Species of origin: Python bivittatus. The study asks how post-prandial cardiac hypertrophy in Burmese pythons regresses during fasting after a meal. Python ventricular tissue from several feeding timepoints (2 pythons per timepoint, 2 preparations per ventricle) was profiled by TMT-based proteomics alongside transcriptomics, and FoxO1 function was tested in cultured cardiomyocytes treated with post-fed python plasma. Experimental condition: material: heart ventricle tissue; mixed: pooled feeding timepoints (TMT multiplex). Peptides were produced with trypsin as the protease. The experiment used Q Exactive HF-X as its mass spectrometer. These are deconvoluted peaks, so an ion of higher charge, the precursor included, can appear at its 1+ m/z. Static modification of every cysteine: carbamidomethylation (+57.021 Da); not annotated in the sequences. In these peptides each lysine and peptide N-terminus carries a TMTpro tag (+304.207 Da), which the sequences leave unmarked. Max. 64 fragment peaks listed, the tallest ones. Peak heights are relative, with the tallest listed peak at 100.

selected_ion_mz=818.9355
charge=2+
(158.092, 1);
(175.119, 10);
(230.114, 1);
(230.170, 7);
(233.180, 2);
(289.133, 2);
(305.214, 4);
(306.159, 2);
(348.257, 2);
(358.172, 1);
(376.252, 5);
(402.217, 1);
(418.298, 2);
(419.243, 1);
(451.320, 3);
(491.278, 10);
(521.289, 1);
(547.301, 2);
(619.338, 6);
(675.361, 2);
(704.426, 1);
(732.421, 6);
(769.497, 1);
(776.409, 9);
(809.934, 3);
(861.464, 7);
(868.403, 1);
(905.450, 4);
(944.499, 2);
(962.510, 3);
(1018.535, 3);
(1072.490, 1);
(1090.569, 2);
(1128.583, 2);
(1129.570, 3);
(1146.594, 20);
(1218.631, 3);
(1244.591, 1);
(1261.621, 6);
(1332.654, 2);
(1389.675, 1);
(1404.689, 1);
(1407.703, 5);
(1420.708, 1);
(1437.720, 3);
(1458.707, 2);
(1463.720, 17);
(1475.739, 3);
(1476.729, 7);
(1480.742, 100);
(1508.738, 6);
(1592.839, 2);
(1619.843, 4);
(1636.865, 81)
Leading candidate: ADQIETQQLMR (near certain, 99%)
Modified residues: only the fixed ones
Chemical formula: C62[13C]7H118N18[15N]2O23S
Theoretical neutral mass: 1635.8575 Da
Bonds covered: 10 of 10
Order not shown by the fragments: none
Assignments: 158.092 = y1-NH3; 175.119 = y1; 289.133 = y2-NH3; 305.214 = intact tag; 306.159 = y2; 348.257 = a1; 358.172 = int. TQQ; 376.252 = b1; 402.217 = y3-NH3; 419.243 = y3; 491.278 = b2; 547.301 = y4; 619.338 = b3; 675.361 = y5; 704.426 = a4; 732.421 = b4; 776.409 = y6; 809.934 = prec-H2O²⁺; 861.464 = b5; 905.450 = y7; 944.499 = b6-H2O; 962.510 = b6; 1018.535 = y8; 1090.569 = b7; 1128.583 = y9-H2O; 1129.570 = y9-NH3; 1146.594 = y9; 1218.631 = b8; 1244.591 = y10-NH3; 1261.621 = y10; 1636.865 = prec